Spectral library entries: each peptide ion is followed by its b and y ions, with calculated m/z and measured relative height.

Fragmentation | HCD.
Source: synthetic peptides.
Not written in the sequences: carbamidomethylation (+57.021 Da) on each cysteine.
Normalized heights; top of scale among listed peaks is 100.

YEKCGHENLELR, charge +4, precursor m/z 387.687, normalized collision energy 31
144.61:1 [y2^2+]  175.12:39 [y1]  288.20:100 [y2]
293.11:16 [b2]  340.14:1 [b8^3+]  417.25:43 [y3]
452.68:15 [b7^2+]  455.74:1 [y7^2+]  509.71:47 [b8^2+]
530.33:4 [y4]  564.27:2 [y9^2+]  566.25:5 [b9^2+]
644.37:2 [y5]  773.42:2 [y6]  775.32:3 [b6]

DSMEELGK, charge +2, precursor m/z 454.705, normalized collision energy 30
147.11:31 [y1]  203.07:41 [b2]  204.13:38 [y2]
317.22:25 [y3]  353.68:26 [y6^2+]  446.26:29 [y4]
575.30:98 [y5]  706.34:100 [y6]  793.38:10 [y7]

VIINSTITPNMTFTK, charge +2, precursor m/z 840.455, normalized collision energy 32
147.11:4 [y1]  213.16:100 [b2]  248.16:9 [y2]
326.24:14 [b3]  395.23:10 [y3]  419.71:2 [y7^2+]
440.29:8 [b4]  470.23:2 [y8^2+]  496.28:16 [y4]
527.32:4 [b5]  627.32:8 [y5]  628.37:2 [b6]
741.36:5 [y6]  838.41:97 [y7]  939.46:76 [y8]
1052.54:37 [y9]  1153.59:29 [y10]  1240.62:29 [y11]
1354.67:34 [y12]  1432.75:1 [b13]  1467.75:14 [y13]

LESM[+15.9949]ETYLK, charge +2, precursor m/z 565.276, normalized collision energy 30
147.11:20 [y1]  243.13:49 [b2]  260.20:10 [y2]
330.17:3 [b3]  400.70:2 [y6^2+]  423.26:9 [y3]
444.21:9 [y7^2+]  524.31:12 [y4]  653.35:16 [y5]
800.39:9 [y6]  887.42:100 [y7]  1016.46:28 [y8]